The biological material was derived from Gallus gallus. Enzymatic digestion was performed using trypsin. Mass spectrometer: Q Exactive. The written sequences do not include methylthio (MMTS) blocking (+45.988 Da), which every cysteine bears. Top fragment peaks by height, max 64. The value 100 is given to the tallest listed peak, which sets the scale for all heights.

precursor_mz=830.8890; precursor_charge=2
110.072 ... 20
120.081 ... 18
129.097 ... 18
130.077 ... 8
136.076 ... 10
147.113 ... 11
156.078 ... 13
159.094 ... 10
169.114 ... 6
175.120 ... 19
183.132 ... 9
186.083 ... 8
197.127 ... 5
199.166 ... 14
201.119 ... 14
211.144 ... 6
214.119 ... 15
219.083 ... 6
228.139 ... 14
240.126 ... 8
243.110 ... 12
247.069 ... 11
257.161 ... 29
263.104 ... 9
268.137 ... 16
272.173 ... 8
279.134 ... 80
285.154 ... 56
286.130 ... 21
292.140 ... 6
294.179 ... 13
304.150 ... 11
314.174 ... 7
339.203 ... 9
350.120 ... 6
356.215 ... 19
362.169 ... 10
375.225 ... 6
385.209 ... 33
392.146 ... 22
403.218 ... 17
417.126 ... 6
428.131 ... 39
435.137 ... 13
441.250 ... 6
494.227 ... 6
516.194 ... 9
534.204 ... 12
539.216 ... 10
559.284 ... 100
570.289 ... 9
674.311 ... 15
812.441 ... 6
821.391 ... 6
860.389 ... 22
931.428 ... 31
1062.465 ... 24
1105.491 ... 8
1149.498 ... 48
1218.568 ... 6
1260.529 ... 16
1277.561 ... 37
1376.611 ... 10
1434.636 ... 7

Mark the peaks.
175.120 -> y(1) +R; 559.284 -> y(5); 674.311 -> y(6) +D; 860.389 -> y(7) +W; 931.428 -> y(8) +A; 1062.465 -> y(9) +M; 1149.498 -> y(10) +S; 1277.561 -> y(11) +Q; 214.119 -> b(3) +VGG; 285.154 -> b(4) +A; 1260.529 -> y(11)-NH3; 257.161 -> a(4); 159.094 -> imm W

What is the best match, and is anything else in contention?
VGGAVQSMAWDPTGER (almost certain)

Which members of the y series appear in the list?
y1, y5, y6, y7, y8, y9, y10 and y11.

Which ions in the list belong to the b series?
b3 and b4.

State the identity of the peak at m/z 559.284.
The signal at m/z 559.284 is annotated y(5): the last 5 residues (PTGER), charge 1+.

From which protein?
Aladin WD repeat nucleoporin (AAAS, A0A8V1A1E1), residues 441 to 456.